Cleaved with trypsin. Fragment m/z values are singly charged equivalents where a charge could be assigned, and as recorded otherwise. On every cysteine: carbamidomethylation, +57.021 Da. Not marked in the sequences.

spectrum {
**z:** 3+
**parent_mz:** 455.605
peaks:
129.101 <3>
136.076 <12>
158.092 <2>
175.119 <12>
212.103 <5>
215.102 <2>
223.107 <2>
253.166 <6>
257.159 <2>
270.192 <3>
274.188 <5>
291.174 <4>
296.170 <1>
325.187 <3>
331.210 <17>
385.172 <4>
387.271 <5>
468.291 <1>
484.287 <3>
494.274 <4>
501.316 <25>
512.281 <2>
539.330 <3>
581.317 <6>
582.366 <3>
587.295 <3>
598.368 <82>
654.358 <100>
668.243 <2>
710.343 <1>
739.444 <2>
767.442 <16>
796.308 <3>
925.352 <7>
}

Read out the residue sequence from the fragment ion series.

Neutral precursor mass: 1363.793 Da, from m/z 455.605 at charge 3+.

Starting from water plus a proton (19.018), the y series reads from the C-terminus:
y1 175.119: +156.101 = R
y2 274.188: +99.069 = V
y3 387.271: +113.083 = L/I
y4 501.316: +114.045 = N
y5 598.368: +97.052 = P
The last y ion falls 766.43 short of MH+, which corresponds to an open gap

Starting from a proton (1.007), the b series reads from the N-terminus:
b2 270.192: +269.185 = a gap that fits L/I + R (order open)
b4 468.291: +198.099 = a gap that fits P + T (order open)
b5 539.330: +71.039 = A
b6 654.358: +115.028 = D
b7 767.442: +113.084 = L/I

These steps get as far as (269.185 Da)(198.099 Da)ADLPNLVR, leaving the gaps open. L = Leu or Ile.

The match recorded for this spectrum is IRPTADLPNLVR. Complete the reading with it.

IR accounts for the 269.185 gap (calc. 269.185).
PT accounts for the 198.099 gap (calc. 198.100).
Peptide mass: 1363.794 Da (calculated).

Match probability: 0.99
Assigned peaks: 654.358 (b6); 598.368 (y5); 501.316 (y4); 767.442 (b7); 175.119 (y1); 253.166 (b2-NH3); 387.271 (y3); 212.103 (internal PN); 274.188 (y2); 385.172 (internal PTAD); 291.174 (y5-NH3++); 325.187 (internal LPN); 270.192 (b2); 539.330 (b5); 484.287 (y4-NH3); 158.092 (y1-NH3); 257.159 (y2-NH3); 739.444 (a7); 468.291 (b4)